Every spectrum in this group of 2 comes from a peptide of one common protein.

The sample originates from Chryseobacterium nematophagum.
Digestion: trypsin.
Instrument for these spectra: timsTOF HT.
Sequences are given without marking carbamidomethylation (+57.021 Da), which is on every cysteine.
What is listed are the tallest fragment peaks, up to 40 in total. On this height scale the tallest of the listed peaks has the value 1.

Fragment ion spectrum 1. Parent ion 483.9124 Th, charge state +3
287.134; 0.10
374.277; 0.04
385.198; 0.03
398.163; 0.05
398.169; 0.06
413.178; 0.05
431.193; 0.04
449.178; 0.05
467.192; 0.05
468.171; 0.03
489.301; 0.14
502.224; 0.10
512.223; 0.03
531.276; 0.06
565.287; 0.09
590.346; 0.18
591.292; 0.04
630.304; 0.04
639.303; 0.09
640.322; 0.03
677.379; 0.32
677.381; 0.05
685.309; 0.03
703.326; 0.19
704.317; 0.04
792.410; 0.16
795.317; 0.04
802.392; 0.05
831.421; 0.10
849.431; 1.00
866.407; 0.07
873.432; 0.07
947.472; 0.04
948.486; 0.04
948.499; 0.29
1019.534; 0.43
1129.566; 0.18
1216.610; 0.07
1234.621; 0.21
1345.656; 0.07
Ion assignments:
y3: 374.277
y4: 489.301
y5: 590.346
y6: 677.381
y7: 792.410
y8: 849.431
y9: 948.499
y10: 1019.534
y12: 1234.621
b4: 431.193
b5: 502.224
y8-H2O: 831.421
y11-H2O++: 565.287
y12-H2O: 1216.610
y13-NH3: 1345.656
b4-H2O: 413.178
SQA internal: 287.134
Likeliest peptide: SQSQAVGDSTDKVK (confident)

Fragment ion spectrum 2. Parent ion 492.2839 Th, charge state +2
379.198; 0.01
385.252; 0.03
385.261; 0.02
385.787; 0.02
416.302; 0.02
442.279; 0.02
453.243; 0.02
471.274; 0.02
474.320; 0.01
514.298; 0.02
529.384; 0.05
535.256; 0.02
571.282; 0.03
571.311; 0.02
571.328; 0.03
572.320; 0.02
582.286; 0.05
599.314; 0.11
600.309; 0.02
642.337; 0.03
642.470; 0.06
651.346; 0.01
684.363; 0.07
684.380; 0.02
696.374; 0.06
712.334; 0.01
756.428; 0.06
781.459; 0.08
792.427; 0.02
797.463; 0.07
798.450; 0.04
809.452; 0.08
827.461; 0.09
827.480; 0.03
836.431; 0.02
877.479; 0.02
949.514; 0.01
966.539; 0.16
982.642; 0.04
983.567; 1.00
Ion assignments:
y3: 385.252
y4: 514.298
y6: 756.428
y7: 827.461
b5: 599.314
b6: 696.374
b7: 809.452
b4-NH3: 453.243
b5-NH3: 582.286
b7-NH3: 792.427
a7: 781.459
precursor: 983.567
Likeliest peptide: RAIEEPLR (confident)

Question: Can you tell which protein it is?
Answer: Chaperonin GroEL (groL, A0A3M7TK91).

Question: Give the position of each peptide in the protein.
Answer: SQSQAVGDSTDKVK (132-145), RAIEEPLR (445-452).

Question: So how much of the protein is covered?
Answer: Covered residues: 22/541 (4%).